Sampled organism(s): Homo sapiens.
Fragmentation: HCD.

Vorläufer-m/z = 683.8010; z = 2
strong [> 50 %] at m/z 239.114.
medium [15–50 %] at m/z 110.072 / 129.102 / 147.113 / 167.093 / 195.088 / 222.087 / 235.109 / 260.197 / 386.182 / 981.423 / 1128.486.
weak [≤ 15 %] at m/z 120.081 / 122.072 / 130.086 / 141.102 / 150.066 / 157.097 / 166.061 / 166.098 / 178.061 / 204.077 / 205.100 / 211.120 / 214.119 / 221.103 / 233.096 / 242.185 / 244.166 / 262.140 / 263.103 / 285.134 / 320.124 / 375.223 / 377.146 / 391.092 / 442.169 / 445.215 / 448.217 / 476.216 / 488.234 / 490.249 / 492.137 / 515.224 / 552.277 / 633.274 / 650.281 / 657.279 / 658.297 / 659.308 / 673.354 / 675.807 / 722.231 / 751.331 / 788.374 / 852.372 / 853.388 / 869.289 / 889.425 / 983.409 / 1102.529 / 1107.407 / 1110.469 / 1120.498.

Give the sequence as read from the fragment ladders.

Neutral precursor mass: 1365.587 Da, from m/z 683.8010 at charge 2+.

From the C-terminus, the y series, with water plus one proton (19.018) as its origin:
y1 147.113: +128.095 = K
y2 260.197: +113.084 = L/I
y3 375.223: +115.026 = D
y4 490.249: +115.026 = D
y5 650.281: +160.032 = C(+57.02)
y6 751.331: +101.050 = T
y7 852.372: +101.041 = T
y8 981.423: +129.051 = E
y9 1128.486: +147.063 = F
End of the y ladder to MH+: 238.11 = a gap consistent with H + T

b ions read from the N-terminal end; the starting point is a proton (1.007):
b2 239.114: +238.107 = a gap consistent with H + T
b3 386.182: +147.068 = F
b4 515.224: +129.042 = E
b? 1107.407: +592.183 = a stretch of undetermined residues
The whole peptide (MH+ - H2O) lies 241.18 above the last b ion, matching a gap consistent with K + L/I

These singly charged ions give only part of the sequence: (238.107 Da)FETTC[+57.0215]DDLK. I and L are not distinguished.

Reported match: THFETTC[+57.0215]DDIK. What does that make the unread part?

TH accounts for the 238.107 gap (calc. 238.107).
The whole peptide comes to 1365.587 Da, against 1365.587 measured.

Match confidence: high
What each peak is:
y1	147.113
y2	260.197
y3	375.223
y4	490.249
y5	650.281
y6	751.331
y7	852.372
y8	981.423
y9	1128.486
y10²⁺	633.274
b2	239.114
b3	386.182
b4	515.224
b9	1107.407
y1-H2O	129.102
y1-NH3	130.086
y2-H2O	242.185
y9-H2O	1110.469
b2-H2O	221.103
a2	211.120
internal-HF	285.134
internal-C[+57.0215]DD	391.092
internal-TC[+57.0215]DD	492.137
imm H	110.072
imm F	120.081